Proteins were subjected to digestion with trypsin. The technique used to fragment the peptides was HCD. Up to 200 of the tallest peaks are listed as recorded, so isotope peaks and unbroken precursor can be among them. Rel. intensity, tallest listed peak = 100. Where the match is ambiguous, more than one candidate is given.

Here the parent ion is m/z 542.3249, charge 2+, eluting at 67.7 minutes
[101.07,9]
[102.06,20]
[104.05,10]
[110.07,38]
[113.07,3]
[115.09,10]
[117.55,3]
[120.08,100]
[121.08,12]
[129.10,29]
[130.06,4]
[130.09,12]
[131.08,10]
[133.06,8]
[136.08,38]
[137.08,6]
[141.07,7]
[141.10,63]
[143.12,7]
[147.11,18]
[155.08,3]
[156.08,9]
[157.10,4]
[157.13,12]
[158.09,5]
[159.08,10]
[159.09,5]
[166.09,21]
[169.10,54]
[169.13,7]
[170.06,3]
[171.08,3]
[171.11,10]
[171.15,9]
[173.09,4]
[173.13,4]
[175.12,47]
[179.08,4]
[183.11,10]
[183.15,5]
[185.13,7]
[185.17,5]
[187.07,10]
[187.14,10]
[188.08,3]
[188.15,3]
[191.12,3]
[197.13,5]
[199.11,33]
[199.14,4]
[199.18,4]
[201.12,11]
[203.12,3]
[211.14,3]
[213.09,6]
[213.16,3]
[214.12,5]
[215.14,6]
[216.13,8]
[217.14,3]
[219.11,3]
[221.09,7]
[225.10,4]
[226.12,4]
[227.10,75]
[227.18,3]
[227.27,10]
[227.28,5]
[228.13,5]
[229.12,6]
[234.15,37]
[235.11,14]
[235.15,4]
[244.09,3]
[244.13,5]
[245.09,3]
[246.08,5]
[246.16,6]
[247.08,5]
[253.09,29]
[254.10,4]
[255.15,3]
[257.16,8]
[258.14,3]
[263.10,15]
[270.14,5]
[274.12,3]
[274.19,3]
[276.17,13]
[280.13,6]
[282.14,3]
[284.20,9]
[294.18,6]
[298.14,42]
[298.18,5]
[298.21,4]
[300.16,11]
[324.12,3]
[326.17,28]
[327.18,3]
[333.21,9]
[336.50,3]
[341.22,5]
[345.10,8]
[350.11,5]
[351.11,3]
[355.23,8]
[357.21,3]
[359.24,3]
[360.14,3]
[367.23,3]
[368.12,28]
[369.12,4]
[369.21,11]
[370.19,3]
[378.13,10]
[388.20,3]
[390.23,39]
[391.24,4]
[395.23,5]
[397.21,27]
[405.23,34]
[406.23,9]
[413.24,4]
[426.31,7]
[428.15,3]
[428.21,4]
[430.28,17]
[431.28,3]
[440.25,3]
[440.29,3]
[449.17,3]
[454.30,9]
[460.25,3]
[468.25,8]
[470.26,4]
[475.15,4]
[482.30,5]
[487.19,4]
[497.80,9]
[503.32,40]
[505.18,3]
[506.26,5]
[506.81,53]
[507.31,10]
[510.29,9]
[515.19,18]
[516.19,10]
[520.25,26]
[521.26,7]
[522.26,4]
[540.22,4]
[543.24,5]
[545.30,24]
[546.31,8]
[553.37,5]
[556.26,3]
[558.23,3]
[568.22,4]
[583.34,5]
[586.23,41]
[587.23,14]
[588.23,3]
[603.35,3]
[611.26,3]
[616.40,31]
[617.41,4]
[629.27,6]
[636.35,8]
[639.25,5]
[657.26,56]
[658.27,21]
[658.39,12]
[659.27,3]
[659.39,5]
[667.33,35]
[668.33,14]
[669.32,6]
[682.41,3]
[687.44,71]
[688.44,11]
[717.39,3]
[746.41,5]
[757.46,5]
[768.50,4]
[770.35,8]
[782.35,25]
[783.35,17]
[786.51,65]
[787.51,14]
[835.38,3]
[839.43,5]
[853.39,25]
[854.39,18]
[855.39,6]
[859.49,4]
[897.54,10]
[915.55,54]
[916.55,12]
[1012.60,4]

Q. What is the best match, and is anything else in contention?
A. APEVAILGVSK, very high, 99%

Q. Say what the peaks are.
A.
- 102.06: Imm-E
- 129.10: y1-H2O
- 130.09: y1-NH3
- 141.10: a2
- 147.11: y1
- 169.10: b2
- 216.13: y2-H2O
- 217.14: y2-H2O iso1
- 226.12: GVS-H2O internal
- 234.15: y2
- 235.15: y2 iso1
- 244.13: GVS internal
- 270.14: a3
- 280.13: b3-H2O
- 282.14: EVA-H2O internal
- 284.20: VAI internal
- 298.14: b3
- 298.21: AIL internal
- 300.16: EVA internal
- 326.17: PEV internal
- 327.18: PEV internal iso1
- 333.21: y3
- 355.23: AILG internal
- 357.21: LGVS internal
- 369.21: a4
- 390.23: y4
- 391.24: y4 iso1
- 397.21: b4
- 413.24: EVAI internal
- 440.25: a5
- 468.25: b5
- 497.80: y10-H2O++
- 503.32: y5
- 506.81: y10++
- 507.31: y10++ iso1
- 510.29: PEVAI internal
- 616.40: y6
- 617.41: y6 iso1
- 687.44: y7
- 688.44: y7 iso1
- 768.50: y8-H2O
- 786.51: y8
- 787.51: y8 iso1
- 897.54: y9-H2O
- 915.55: y9
- 916.55: y9 iso1
- 1012.60: y10

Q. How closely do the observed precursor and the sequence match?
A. The calculated m/z is 542.3241, so the error is +1.6 ppm.

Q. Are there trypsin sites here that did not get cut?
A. Zero missed sites.

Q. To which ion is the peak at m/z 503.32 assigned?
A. It is y5 at m/z 503.32: the last 5 residues (LGVSK), charge 1+.